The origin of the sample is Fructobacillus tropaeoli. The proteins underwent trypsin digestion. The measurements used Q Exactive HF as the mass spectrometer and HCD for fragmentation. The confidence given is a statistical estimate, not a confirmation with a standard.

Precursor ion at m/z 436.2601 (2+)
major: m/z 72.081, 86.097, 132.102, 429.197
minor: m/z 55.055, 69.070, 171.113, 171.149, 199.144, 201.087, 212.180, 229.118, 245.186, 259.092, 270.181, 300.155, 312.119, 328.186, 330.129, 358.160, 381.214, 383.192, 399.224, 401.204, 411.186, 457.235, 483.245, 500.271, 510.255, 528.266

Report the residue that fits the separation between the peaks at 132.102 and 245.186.
Spacing 113.084 -> leucine or isoleucine (L/I), residue mass 113.084.

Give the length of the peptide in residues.
8 amino acid residues.

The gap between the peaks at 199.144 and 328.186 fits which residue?
The difference is 129.042, which corresponds to glutamate (E), residue mass 129.043.

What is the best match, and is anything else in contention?
VVEEAVIL
Conf.: firm

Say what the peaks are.
- 72.081: immonium V
- 86.097: immonium L/I
- 132.102: y1
- 171.113: int(AV)
- 171.149: a2
- 199.144: b2
- 201.087: int(EA)
- 229.118: int(VE)
- 245.186: y2
- 259.092: int(EE)
- 300.155: int(EAV)
- 312.119: int(EEA-H2O)
- 328.186: b3
- 330.129: int(EEA)
- 358.160: int(VEE)
- 429.197: int(VEEA)
- 500.271: a5
- 510.255: b5-H2O
- 528.266: b5

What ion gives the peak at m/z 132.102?
The signal at m/z 132.102 corresponds to y1, namely the last residue (L), charge 1+.

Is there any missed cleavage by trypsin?
No site was missed.

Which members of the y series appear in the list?
y1 and y2.

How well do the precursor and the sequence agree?
The theoretical m/z is 436.2604, which gives an error of -0.7 ppm.